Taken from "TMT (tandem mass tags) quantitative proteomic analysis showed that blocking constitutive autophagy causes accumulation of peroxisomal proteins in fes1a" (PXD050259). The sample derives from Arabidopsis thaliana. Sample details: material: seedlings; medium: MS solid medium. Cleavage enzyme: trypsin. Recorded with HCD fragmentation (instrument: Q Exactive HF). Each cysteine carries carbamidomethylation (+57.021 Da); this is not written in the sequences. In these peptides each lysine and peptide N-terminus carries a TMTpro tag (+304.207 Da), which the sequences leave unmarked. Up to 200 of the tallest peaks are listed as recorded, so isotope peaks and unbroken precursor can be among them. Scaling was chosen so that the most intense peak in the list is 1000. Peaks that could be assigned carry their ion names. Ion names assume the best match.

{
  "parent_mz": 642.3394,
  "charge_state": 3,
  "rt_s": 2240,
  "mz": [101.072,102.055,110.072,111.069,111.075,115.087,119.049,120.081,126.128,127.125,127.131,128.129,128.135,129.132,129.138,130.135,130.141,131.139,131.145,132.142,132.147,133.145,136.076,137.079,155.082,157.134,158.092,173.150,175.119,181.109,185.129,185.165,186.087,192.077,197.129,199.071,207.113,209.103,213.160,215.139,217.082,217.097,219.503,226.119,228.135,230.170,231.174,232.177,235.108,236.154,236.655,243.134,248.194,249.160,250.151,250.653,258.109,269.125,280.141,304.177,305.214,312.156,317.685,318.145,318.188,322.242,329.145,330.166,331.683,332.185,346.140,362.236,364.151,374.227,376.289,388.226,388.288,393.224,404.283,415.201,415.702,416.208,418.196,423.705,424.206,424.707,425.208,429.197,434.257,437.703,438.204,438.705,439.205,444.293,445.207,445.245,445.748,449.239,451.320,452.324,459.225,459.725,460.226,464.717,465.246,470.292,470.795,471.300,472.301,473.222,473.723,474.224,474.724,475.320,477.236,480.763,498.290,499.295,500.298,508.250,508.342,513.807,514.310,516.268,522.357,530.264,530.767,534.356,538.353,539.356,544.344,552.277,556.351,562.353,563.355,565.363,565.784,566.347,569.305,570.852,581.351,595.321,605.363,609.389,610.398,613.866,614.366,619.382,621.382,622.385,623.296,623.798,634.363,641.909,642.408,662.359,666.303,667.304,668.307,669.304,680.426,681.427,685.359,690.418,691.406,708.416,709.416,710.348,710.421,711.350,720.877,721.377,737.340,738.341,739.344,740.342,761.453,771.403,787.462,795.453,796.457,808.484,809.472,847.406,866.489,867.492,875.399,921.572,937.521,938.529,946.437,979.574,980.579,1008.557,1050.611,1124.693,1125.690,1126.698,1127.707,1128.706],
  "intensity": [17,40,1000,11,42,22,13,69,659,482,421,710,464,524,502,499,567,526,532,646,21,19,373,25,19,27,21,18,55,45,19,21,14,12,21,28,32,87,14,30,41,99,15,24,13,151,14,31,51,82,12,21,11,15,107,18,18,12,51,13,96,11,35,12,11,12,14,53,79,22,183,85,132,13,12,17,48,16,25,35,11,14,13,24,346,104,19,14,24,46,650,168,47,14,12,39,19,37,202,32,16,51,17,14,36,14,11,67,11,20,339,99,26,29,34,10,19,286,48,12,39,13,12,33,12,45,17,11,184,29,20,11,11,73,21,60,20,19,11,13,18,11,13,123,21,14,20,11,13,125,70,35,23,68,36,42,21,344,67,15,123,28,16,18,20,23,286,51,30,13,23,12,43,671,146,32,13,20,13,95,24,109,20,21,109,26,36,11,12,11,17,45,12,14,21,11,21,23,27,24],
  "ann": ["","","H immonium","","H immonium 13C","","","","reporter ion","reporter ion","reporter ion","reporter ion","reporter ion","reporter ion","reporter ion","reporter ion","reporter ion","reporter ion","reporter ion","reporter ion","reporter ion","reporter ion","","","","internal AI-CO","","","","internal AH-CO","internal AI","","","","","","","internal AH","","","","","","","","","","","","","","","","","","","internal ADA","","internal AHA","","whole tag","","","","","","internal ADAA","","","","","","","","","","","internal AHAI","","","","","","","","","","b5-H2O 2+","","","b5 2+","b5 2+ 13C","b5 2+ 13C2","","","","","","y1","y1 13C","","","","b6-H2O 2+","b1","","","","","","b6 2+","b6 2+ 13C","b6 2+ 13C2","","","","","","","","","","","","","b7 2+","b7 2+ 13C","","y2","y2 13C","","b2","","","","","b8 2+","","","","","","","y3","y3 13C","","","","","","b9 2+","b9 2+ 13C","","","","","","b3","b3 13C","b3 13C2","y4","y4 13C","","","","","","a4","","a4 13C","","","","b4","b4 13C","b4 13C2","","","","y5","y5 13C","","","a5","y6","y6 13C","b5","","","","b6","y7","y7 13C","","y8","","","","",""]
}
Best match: CSDAHAIADAASK
Certainty: 99%
Mods: only the fixed ones
Theoretical neutral mass: 1923.9970 Da
Precursor error: -0.3 ppm
Intensity explained: 69%
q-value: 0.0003
Order not fixed by the main ion series: none
Apparently also in the isolation window: VASPQQAQEVHVAVR (3+), giving y1 175.119, y4 444.293, b2 475.320, b3 562.353, y5 581.351, b5 787.462, y8 937.521, y9 1008.557